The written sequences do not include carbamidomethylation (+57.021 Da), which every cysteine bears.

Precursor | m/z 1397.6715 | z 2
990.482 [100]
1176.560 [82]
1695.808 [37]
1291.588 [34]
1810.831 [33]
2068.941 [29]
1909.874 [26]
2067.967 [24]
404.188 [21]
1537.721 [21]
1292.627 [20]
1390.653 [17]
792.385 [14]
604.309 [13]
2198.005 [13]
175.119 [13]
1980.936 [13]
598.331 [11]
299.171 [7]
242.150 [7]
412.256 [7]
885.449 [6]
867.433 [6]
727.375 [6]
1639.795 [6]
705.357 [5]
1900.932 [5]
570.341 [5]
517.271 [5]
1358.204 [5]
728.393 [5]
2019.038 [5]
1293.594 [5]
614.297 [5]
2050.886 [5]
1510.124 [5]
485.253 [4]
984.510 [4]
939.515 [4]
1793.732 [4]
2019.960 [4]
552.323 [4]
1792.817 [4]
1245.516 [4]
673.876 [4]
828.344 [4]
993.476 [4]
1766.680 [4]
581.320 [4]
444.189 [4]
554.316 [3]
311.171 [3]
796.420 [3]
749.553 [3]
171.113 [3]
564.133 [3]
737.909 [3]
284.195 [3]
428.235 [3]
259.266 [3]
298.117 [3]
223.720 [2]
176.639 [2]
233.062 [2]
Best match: LGLQWESAVDGTFVDWPTSTSLGGDR - almost certain
Modifications: none
Molecular formula: C124H184N32O42
Source protein: Lipoprotein (Bd0735, Q6MPV5)
Location: 62-87
Taxon: Bdellovibrio bacteriovorus
Residues whose order the peaks leave open: L1-G2, G11-T12, P17-T18, G23-D25
Identified fragments:
171.113 b2
175.119 y1
242.150 int LQ
284.195 b3
299.171 int GLQ
404.188 y4
412.256 b4
444.189 int QWE
485.253 int GLQW
517.271 y5
570.341 a5
598.331 b5
604.309 y6
705.357 y7
727.375 b6
792.385 y8
867.433 b8-H2O
885.449 b8
984.510 b9
990.482 y10
1176.560 y11
1291.588 y12
1390.653 y13
1537.721 y14
1695.808 y16
1792.817 y17-H2O
1810.831 y17
1909.874 y18
1980.936 y19
2067.967 y20

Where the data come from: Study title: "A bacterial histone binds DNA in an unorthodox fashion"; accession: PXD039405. Proteins were subjected to digestion with trypsin. Fragmentation was done with HCD.